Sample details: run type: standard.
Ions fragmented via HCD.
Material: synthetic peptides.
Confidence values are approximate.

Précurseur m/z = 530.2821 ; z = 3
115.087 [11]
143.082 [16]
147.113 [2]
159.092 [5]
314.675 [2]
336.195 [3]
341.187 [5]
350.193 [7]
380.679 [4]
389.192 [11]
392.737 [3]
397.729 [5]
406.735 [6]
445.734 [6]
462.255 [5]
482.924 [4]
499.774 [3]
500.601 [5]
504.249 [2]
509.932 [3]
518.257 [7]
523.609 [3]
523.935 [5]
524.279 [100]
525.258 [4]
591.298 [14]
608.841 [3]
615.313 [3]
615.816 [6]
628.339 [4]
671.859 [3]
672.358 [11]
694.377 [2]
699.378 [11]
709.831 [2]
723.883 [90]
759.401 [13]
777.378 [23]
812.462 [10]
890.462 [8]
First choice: AATERVALWEDVTK
Confidence: 99%
Competing matches: none close
Modified residues: none
Precursor mass error: -0.8 ppm
Peak annotations:
y1 147.11
y4 462.26
y5 591.30
y6 777.38
y6++ 389.19
y7 890.46
y7++ 445.73
y10++ 608.84
y12++ 723.88
y12+++ 482.92
y13++ 759.40
b2 143.08
b6 628.34
b6++ 314.68
b7 699.38
b7++ 350.19
b8 812.46
b8++ 406.74
b9++ 499.77
y6-NH3++ 380.68
b7-H2O++ 341.19
b8-H2O++ 397.73
a2 115.09
precursor-H2O+++ 524.28
imm. W 159.09